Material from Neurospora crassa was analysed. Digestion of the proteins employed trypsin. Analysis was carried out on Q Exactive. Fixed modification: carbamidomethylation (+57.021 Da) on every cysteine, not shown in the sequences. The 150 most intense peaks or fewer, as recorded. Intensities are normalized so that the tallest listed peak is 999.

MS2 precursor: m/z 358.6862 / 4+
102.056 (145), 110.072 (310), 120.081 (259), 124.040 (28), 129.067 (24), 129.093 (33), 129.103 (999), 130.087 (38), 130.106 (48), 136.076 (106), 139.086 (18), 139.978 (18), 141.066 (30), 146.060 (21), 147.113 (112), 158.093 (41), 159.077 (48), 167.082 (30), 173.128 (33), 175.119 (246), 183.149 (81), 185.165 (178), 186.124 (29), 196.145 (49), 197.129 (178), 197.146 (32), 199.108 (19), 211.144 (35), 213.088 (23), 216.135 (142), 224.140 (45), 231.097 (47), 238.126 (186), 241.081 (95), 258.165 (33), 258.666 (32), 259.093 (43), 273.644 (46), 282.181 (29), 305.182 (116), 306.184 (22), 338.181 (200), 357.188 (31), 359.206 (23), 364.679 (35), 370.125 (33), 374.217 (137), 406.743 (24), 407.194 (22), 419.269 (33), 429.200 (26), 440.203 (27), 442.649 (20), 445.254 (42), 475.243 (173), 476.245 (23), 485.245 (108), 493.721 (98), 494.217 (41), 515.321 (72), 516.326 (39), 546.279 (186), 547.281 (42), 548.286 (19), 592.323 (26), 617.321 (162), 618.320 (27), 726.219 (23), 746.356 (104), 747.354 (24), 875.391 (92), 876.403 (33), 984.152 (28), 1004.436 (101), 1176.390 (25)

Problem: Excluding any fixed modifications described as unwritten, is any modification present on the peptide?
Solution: No, there is none to report.

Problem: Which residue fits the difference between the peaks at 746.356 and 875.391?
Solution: The separation is 129.035, consistent with glutamate (E) at residue mass 129.043.

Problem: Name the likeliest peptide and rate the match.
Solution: VISKEEEAAHYR
Conf.: almost certain
Close rivals: nothing close

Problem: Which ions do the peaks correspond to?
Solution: immonium E 102.056, immonium H 110.072, immonium Y 136.076, y1-NH3+ 158.093, y1+ 175.119, a2+ 185.165, int SK 216.135, int EE-CO 231.097, y3++ 238.126, int EE-H2O 241.081, int EE 259.093, y4++ 273.644, b3-H2O+ 282.181, y2+ 338.181, y6-H2O++ 364.679, y10+++ 407.194, y7-H2O++ 429.200, y3+ 475.243, y3+ 13C 476.245, y8-H2O++ 493.721, y4+ 546.279, y4+ 13C 547.281, y4+ 13C2 548.286, y5+ 617.321, y5+ 13C 618.320, y6+ 746.356, y6+ 13C 747.354, y7+ 875.391, y8+ 1004.436

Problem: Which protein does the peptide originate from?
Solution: Mitochondrial hypoxia responsive domain-containing protein (NCU02623, Q7SFZ7), residues 3 to 14.

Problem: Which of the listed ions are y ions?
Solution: y1, y2, y3, y4, y5, y6, y7, y8 and y10.